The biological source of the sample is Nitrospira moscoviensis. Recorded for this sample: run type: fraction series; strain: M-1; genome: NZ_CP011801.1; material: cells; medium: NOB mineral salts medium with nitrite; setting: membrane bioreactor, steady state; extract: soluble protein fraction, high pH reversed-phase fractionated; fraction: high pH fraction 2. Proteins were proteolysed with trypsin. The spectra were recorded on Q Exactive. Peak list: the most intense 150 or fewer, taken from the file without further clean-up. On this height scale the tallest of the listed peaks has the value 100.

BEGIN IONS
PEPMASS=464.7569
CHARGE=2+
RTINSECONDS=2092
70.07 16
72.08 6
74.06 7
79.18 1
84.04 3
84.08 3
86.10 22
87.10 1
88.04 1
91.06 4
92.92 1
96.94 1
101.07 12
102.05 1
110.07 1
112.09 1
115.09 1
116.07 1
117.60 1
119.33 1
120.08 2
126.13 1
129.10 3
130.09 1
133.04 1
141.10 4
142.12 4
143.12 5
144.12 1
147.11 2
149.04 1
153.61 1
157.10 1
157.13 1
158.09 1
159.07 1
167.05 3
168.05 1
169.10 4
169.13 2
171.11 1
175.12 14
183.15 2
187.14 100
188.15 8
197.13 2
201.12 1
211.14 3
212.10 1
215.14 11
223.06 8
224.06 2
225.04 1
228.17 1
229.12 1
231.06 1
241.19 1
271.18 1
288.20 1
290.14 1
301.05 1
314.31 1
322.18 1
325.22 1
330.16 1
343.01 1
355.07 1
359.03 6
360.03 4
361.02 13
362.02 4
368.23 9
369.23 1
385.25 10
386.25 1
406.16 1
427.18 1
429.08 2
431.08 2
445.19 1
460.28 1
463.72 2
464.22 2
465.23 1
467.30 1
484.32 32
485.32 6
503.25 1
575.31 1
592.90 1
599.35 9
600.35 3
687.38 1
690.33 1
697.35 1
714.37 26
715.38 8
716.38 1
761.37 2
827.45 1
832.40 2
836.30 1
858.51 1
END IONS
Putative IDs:
* TIDDVPLR (confidence 99%)
PTMs: none | Elemental formula: C40H69N11O14 | Monoisotopic mass: 927.5025 Da | Precursor error: -3.5 ppm | Matched intensity: 70% | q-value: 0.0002
Identified fragments:
| m/z | ion |
|---|---|
| 187.14 | a2 |
| 484.32 | y4 |
| 714.37 | y6 |
| 86.10 | imm. L/I |
| 70.07 | imm. P |
| 175.12 | y1 |
| 215.14 | b2 |
| 385.25 | y3 |
| 599.35 | y5 |
| 368.23 | y3-NH3 |
| 188.15 | a2 M+1 |
| 715.38 | y6 M+1 |
| 74.06 | a1 |
| 72.08 | imm. V |
| 485.32 | y4 M+1 |
| 211.14 | int. PL |
| 600.35 | y5 M+1 |
| 197.13 | b2-H2O |
| 183.15 | int. PL-CO |
| 112.09 | imm. R-NH3 |
| 158.09 | y1-NH3 |
| 467.30 | y4-NH3 |
| 386.25 | y3 M+1 |
| 229.12 | int. ID |
| 369.23 | y3-NH3 M+1 |
| 697.35 | y6-NH3 |
| 271.18 | y2-NH3 |
| 201.12 | int. ID-CO |
| 330.16 | b3 |
| 288.20 | y2 |
| 716.38 | y6 M+2 |
| 87.10 | imm. L/I M+1 |
| 231.06 | int. DD |
| 827.45 | y7 |
| 427.18 | b4-H2O |
| 88.04 | imm. D |
| 445.19 | b4 |